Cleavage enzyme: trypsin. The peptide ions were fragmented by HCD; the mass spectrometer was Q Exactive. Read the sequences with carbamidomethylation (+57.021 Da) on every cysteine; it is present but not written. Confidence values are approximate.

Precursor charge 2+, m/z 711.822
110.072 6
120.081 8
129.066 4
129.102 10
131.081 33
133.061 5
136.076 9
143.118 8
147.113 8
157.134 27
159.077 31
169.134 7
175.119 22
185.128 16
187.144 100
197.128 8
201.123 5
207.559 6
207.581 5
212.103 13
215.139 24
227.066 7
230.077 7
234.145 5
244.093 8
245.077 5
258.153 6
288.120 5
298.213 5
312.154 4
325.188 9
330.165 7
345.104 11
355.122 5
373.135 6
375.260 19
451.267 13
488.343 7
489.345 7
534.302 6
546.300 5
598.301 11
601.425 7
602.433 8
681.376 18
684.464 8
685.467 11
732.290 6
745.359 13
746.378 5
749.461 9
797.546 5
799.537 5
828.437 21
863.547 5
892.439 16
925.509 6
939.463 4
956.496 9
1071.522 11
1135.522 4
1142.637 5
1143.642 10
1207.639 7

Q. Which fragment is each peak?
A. 120.081 is imm. F | 131.081 is a2 | 136.076 is imm. Y | 159.077 is b2 | 175.119 is y1 | 288.120 is b3 | 355.122 is internal EDQ-H2O | 373.135 is internal EDQ | 451.267 is y3 | 534.302 is y4-CH4SO | 598.301 is y4 | 681.376 is y5-CH4SO | 828.437 is y6-CH4SO | 892.439 is y6 | 956.496 is y7-CH4SO | 1071.522 is y8-CH4SO | 1135.522 is y8

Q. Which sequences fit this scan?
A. SAEDQFFM[Oxidation]YLR
Posterior probability: 99%